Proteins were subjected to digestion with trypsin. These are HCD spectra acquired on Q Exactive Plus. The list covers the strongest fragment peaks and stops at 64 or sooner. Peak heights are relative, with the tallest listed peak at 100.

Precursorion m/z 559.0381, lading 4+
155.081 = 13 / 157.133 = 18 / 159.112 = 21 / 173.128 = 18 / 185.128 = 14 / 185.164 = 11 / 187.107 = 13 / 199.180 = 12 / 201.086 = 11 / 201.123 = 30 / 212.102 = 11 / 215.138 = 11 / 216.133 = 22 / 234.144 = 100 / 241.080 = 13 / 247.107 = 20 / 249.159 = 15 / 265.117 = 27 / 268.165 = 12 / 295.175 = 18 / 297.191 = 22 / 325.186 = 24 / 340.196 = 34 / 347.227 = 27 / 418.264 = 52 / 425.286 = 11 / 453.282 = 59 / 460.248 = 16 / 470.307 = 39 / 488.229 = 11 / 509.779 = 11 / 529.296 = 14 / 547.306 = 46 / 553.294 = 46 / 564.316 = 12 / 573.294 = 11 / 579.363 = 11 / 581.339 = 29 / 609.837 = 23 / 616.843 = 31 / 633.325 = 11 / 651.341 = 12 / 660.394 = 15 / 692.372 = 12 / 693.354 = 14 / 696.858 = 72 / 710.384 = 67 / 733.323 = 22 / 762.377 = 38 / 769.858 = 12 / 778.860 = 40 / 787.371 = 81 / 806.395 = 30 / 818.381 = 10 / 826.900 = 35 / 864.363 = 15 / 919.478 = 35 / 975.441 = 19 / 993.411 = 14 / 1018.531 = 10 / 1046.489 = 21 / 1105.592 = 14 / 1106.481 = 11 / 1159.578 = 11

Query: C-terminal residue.
K = lysine.

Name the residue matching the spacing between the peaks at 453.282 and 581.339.
Gap: 128.057 | Match: glutamine (Q) | Residue mass: 128.059

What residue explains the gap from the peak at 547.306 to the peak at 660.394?
For a gap of 113.088, the match is leucine or isoleucine (L/I), with residue mass 113.084.

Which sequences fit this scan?
KGPGLQQ[Deamidated]MC[Carbamidomethyl]LRTSDIEALSK - 0.98

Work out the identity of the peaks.
155.081: int GP; 157.133: int AL-CO; 185.128: int AL; 201.086: int EA; 201.123: y(4)-NH3^2; 212.102: int GPG; 216.133: y(2)-H2O; 234.144: y(2); 268.165: int PGL; 325.186: int GPGL; 340.196: b(4); 347.227: y(3); 418.264: y(4); 425.286: a(5); 453.282: b(5); 529.296: y(5)-H2O; 547.306: y(5); 564.316: b(6)-NH3; 581.339: b(6); 616.843: y(11)^2; 660.394: y(6); 692.372: b(7)-H2O; 693.354: b(7)-NH3; 696.858: y(12)^2; 710.384: b(7); 762.377: y(13)^2; 778.860: b(14)-NH3^2; 787.371: b(14)^2; 818.381: y(14)-NH3^2; 826.900: y(14)^2